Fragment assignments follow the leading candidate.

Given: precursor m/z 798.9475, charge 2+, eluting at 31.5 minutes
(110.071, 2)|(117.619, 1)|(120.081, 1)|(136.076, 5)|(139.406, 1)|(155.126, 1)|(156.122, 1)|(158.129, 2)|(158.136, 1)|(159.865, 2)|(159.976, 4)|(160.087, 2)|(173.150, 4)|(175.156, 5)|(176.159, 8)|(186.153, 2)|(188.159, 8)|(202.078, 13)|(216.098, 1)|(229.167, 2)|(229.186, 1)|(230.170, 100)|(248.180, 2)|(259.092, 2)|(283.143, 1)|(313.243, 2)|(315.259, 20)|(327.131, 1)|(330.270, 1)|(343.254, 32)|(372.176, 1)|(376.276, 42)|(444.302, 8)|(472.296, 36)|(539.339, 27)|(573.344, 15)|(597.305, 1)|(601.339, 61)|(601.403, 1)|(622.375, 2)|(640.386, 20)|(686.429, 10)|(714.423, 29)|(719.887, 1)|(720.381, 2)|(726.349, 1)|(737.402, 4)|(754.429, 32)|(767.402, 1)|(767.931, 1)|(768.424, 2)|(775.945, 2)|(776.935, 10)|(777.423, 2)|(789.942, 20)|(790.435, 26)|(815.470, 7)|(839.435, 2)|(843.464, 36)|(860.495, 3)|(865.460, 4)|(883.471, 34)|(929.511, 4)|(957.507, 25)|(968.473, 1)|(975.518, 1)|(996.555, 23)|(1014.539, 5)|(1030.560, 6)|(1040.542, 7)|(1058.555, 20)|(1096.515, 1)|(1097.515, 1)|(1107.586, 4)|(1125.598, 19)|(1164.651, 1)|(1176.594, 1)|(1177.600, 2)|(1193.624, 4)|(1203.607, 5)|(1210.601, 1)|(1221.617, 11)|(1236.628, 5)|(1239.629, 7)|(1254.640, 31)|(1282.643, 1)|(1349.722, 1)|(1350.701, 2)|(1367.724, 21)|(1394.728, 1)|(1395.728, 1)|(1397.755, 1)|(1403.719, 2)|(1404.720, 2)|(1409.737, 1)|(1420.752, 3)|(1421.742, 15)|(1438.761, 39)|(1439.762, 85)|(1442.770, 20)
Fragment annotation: y1 = 376.276 | y2 = 539.339 | y3 = 640.386 | y4 = 754.429 | y5 = 883.471 | y6 = 996.555 | y7 = 1125.598 | y8 = 1254.640 | b1 = 343.254 | b2 = 472.296 | b3 = 601.339 | b4 = 714.423 | b5 = 843.464 | b6 = 957.507 | b7 = 1058.555 | b8 = 1221.617 | y3-H2O = 622.375 | y4-NH3 = 737.402 | y5-H2O = 865.460 | y7-H2O = 1107.586 | y8-H2O = 1236.628 | b7-H2O = 1040.542 | b8-H2O = 1203.607 | a1 = 315.259 | a2 = 444.302 | a3 = 573.344 | a4 = 686.429 | a5 = 815.470 | a6 = 929.511 | a7 = 1030.560 | a8 = 1193.624 | p-H2O++ = 789.942 | p-NH3++ = 790.435 | int NT = 216.098 | int EE = 259.092 | int EEI = 372.176 | Y immonium = 136.076 | intact tag = 230.170
Rank 1: [TMT6plex]-LEEIENTYK[TMT6plex] (prob. 0.99)
Modified residues: a TMT 6/10/11-plex tag on the N-terminus and a TMT 6/10/11-plex tag on K9 | Monoisotopic mass: 1595.8812 Da | Error: -0.5 ppm | Matched intensity: 70% | Bonds covered: 8 of 8 | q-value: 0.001

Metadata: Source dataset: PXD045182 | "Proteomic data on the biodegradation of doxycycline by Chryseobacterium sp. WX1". Sample from Chryseobacterium sp. P567. Recorded for this sample: strain: WX1; material: cells; time: 24 h; medium: doxycycline degradation medium. Digestion enzyme: trypsin. The instrument in this experiment was Orbitrap Exploris 480; ions were fragmented by HCD.